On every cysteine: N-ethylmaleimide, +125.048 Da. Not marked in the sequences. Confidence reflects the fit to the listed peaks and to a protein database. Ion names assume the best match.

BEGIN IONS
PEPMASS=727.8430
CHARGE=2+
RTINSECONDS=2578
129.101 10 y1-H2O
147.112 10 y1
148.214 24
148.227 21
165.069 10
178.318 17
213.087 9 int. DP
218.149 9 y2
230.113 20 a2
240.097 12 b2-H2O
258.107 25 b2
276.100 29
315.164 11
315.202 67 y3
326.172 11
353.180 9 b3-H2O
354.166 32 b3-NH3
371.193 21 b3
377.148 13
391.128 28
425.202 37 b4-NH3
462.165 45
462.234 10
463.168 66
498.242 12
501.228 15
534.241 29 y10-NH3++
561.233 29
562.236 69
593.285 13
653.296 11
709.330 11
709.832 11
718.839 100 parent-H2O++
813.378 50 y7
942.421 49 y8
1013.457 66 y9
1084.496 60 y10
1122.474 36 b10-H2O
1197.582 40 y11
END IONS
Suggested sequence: QELAAEGYYDPAK
Conf.: 99%
Modified residues: none; Elemental formula: C65H95N15O23; Precursor error: -0.7 ppm; Intensity explained: 60%; Bonds covered: 8 of 12; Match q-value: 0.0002; Neutral mass: 1453.671 Da

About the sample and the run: The study's record names Yarrowia lipolytica and Rhodotorula toruloides. Conditions of this sample: strain: IFO0880; material: cells; method: label-free data-dependent acquisition, Orbitrap Fusion Lumos. Peptides were produced with trypsin as the protease. The method of fragmentation was HCD.